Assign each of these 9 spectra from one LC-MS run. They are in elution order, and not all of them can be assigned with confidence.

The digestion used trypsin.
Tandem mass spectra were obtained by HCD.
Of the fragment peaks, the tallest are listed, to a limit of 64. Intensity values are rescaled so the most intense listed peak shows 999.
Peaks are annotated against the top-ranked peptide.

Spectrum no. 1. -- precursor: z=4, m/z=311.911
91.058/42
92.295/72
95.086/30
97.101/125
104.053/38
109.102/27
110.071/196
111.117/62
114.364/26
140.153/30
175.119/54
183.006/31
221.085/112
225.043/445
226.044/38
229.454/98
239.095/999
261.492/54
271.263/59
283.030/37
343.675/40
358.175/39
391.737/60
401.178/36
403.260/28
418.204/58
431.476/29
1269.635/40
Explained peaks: none
Assignment: unassigned

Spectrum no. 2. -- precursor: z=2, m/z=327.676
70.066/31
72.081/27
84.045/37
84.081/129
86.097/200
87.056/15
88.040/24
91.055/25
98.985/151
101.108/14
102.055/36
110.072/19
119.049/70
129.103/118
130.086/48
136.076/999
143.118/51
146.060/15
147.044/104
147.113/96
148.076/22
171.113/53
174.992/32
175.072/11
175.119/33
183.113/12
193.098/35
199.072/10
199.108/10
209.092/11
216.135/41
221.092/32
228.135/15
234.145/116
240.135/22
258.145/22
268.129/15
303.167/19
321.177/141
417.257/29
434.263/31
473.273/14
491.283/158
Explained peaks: none
Assignment: no confident match

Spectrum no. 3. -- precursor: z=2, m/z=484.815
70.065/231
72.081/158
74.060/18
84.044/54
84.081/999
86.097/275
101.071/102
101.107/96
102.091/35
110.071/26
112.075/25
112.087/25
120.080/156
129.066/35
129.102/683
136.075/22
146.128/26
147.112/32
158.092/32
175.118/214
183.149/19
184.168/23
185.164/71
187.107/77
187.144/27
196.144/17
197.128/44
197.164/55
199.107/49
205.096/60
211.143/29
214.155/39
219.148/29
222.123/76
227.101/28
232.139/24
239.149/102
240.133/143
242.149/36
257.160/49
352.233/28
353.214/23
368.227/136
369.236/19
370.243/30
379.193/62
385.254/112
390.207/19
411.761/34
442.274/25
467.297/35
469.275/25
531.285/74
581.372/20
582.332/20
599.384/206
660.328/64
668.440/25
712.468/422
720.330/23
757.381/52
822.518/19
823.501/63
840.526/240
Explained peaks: 84.081 (immonium K-NH3), 712.468 (y6), 86.097 (immonium L/I), 840.526 (y7), 70.065 (immonium P), 175.118 (y1), 599.384 (y5), 240.133 (b2-NH3), 368.227 (y3-NH3), 385.254 (y3), 239.149 (b2-H2O), 101.071 (immonium Q), 101.107 (a1), 823.501 (y7-NH3), 84.044 (immonium Q-NH3), 199.107 (int. TP), 257.160 (b2), 214.155 (int. QL-CO), 242.149 (int. QL), 411.761 (y7-H2O 2+), 158.092 (y1-NH3), 370.243 (b3), 211.143 (int. PL), 352.233 (b3-H2O), 112.087 (immonium R-NH3), 469.275 (y4-NH3), 353.214 (b3-NH3), 581.372 (y5-H2O), 183.149 (int. PL-CO), 822.518 (y7-H2O), 74.060 (immonium T)
Assignment: KQLLTPLR (probable)
Modified residues: none; Calculated monoisotopic mass: 967.6179 Da

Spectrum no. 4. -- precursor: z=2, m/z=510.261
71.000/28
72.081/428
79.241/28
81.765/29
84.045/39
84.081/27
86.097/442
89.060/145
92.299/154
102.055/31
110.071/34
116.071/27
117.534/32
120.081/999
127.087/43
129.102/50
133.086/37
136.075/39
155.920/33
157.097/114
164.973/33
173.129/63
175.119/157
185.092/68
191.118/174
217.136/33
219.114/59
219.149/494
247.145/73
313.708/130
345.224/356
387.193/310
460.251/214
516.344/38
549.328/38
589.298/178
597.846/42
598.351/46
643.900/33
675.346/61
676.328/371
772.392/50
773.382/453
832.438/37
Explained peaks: none
Assignment: no peptide assigned

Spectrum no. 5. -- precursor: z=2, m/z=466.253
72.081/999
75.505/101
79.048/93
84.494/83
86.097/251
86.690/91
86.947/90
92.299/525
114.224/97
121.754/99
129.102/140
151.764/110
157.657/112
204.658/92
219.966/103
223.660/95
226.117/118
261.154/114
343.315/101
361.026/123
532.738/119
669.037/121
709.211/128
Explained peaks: none
Assignment: unidentified

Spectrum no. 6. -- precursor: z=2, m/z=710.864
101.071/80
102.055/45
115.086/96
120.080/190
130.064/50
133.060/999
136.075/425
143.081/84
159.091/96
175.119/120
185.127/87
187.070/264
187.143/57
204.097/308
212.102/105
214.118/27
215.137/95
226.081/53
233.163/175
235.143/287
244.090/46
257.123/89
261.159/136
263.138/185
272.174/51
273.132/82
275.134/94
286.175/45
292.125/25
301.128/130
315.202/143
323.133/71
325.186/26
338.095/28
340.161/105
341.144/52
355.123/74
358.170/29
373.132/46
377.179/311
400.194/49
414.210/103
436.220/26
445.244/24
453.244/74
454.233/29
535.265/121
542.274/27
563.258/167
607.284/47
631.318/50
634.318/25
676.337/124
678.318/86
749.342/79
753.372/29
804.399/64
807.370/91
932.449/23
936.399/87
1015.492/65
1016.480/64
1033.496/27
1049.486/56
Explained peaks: none
Assignment: none found

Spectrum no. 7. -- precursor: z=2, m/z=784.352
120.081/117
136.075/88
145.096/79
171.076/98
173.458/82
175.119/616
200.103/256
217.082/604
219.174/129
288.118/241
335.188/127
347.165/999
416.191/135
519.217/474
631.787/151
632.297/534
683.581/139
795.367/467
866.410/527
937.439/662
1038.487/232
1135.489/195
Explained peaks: none
Assignment: unidentified

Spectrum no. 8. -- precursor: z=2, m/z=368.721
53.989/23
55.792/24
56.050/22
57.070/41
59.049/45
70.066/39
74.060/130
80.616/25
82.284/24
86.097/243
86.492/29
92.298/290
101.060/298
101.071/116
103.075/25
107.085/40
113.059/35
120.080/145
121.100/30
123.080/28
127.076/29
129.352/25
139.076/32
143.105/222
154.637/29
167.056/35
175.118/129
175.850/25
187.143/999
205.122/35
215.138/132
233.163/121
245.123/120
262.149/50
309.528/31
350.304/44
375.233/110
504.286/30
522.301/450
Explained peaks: none
Assignment: no reliable match

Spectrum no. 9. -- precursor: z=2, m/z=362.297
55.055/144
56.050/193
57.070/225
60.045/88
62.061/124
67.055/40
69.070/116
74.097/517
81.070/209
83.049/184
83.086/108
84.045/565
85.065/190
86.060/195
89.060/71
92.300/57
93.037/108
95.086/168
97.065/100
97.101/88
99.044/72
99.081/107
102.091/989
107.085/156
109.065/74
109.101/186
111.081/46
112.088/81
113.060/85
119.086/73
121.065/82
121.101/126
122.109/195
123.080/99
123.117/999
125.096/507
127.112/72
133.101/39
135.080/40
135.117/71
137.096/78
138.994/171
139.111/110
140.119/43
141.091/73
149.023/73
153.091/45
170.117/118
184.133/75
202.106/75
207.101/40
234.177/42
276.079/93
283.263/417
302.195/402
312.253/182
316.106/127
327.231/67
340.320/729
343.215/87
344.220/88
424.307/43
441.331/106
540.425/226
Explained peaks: none
Assignment: not identified